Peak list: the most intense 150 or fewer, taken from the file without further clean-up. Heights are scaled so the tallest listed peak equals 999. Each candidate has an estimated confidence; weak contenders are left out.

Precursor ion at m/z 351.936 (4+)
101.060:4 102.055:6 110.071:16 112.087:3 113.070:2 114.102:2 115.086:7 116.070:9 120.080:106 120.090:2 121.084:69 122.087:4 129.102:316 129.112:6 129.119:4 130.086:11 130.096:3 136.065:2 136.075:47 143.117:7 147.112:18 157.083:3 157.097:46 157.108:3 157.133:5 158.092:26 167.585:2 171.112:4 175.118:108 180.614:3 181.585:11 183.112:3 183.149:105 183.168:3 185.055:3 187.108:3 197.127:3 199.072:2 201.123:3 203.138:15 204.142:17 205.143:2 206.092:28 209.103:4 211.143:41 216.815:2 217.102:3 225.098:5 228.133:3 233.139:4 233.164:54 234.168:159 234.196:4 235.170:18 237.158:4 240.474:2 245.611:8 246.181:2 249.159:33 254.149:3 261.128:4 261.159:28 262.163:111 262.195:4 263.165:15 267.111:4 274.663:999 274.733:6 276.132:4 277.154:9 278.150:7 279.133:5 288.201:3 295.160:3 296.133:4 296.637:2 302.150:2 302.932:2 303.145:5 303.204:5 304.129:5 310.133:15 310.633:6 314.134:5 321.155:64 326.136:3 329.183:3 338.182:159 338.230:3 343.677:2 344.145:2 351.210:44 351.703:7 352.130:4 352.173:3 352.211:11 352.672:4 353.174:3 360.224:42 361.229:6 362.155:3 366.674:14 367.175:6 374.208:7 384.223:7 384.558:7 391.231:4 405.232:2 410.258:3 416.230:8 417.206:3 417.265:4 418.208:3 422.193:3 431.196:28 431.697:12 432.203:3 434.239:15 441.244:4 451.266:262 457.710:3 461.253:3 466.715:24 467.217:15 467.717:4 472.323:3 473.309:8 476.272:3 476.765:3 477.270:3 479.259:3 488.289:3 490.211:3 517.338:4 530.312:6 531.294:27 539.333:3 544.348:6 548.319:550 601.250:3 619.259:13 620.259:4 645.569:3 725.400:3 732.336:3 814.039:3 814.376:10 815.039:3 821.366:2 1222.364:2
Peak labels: 102.06 -> immonium E; 110.07 -> immonium H; 129.10 -> y1-H2O; 130.09 -> y1-NH3; 147.11 -> y1; 180.61 -> y4^2+; 217.10 -> b4^2+; 225.10 -> b2; 237.16 -> y5^2+; 245.61 -> b5^2+; 246.18 -> y2; 303.20 -> y3; 310.13 -> b6^2+; 310.63 -> b6^2+ 13C; 344.15 -> b3-H2O; 360.22 -> y4; 361.23 -> y4 13C; 362.16 -> b3; 366.67 -> b7^2+; 367.18 -> b7^2+ 13C; 422.19 -> b8-H2O^2+; 431.20 -> b8^2+; 431.70 -> b8^2+ 13C; 432.20 -> b8^2+ 13C2; 457.71 -> b9-H2O^2+; 466.72 -> b9^2+; 467.22 -> b9^2+ 13C; 467.72 -> b9^2+ 13C2; 473.31 -> y5; 490.21 -> b5; 544.35 -> y6; 601.25 -> b6-H2O; 619.26 -> b6; 620.26 -> b6 13C; 732.34 -> b7
Peptide candidates:
  HSHAGELEALGGVK, probable, 90%
Modifications: none
Calculated monoisotopic mass: 1403.7157 Da
Bonds covered: 12 of 13
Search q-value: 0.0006
Organism: Homo sapiens
Precursor neutral mass: 1403.715 Da

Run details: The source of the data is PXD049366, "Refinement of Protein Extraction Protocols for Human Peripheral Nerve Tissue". In terms of species, the sample is from Homo sapiens. Conditions of this sample: material: sural nerve tissue, fresh frozen; extract: RIPA buffer then 8 M urea, Bullet Blender; dose: 4700 µg tissue. Enzyme used for proteolysis: trypsin. MS/MS on Orbitrap Eclipse, fragmentation by HCD.